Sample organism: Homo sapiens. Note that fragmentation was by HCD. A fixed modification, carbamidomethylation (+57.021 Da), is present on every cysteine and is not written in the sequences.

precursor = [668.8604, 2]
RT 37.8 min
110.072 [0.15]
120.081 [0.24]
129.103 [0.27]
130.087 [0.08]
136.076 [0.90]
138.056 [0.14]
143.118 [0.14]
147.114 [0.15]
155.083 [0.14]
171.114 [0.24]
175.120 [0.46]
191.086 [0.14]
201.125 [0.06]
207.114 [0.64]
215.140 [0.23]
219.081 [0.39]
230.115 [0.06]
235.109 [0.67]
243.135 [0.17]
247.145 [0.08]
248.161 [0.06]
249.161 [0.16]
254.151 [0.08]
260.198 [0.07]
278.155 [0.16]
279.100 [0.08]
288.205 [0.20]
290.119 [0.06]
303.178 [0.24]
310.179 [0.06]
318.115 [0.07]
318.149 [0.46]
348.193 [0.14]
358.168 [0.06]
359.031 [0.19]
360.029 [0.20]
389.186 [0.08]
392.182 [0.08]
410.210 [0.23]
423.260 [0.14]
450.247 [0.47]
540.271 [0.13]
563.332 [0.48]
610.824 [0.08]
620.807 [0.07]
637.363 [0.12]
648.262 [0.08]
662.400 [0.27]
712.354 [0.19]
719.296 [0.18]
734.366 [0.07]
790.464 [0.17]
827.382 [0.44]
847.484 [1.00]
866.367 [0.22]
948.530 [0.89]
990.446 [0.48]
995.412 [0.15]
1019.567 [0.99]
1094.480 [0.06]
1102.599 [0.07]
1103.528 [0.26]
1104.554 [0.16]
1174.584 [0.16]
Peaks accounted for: 120.081 -> F immonium, 143.118 -> a2, 171.114 -> b2, 175.120 -> y1, 230.115 -> int(ATG), 254.151 -> b3-CH4SO, 290.119 -> int(AM[+15.9949]A), 303.178 -> y2, 318.149 -> b3, 389.186 -> b4, 450.247 -> y3, 563.332 -> y4, 662.400 -> y5, 790.464 -> y6, 847.484 -> y7, 948.530 -> y8, 1019.567 -> y9, 1102.599 -> y10-CH4SO
Plausible peptides:
- VAM[+15.9949]ATGQVLFQR [99%]
Modified residues: oxidation on M3 | Elemental formula: C58H97N17O17S | Mass error: +7.0 ppm | Intensity explained: 42% | Source protein: Cyclin-L2 (CCNL2, Q96S94) | Position in protein: 97-108 | Species: Homo sapiens